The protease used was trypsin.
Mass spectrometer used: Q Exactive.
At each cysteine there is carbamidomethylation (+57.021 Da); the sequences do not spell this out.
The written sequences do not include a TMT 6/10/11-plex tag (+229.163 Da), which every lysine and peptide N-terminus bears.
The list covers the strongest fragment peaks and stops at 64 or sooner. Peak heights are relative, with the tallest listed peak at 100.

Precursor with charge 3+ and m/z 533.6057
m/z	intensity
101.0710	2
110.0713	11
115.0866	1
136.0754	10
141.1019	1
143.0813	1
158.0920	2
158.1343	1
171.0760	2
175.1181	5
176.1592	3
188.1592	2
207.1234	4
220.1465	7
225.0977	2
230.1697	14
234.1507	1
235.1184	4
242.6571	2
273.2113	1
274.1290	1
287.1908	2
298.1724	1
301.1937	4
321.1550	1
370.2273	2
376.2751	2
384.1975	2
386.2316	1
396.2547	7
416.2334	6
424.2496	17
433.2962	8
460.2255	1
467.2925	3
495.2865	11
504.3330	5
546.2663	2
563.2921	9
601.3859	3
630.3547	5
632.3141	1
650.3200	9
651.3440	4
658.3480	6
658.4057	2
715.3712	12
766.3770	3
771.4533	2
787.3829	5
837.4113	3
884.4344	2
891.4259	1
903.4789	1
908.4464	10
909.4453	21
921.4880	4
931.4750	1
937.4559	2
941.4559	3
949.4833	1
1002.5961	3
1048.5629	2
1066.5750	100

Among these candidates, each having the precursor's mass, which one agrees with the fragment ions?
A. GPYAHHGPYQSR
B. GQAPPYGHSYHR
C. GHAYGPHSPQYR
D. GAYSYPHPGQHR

C, peptide GHAYGPHSPQYR.

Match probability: 0.99
Assignments: immonium Q = 101.07 | immonium H = 110.07 | immonium Y = 136.08 | y_1-NH3 = 158.09 | y_1 = 175.12 | whole tag = 230.17 | b_1 = 287.19 | y_2-NH3 = 321.16 | a_2 = 396.25 | b_2 = 424.25 | a_3 = 467.29 | b_3 = 495.29 | y_4-NH3 = 546.27 | y_4 = 563.29 | a_4 = 630.35 | y_5-H2O = 632.31 | y_5 = 650.32 | b_4 = 658.35 | b_5 = 715.37 | y_6 = 787.38 | y_7 = 884.43 | a_7 = 921.49 | b_7-H2O = 931.48 | y_8 = 941.46 | b_7 = 949.48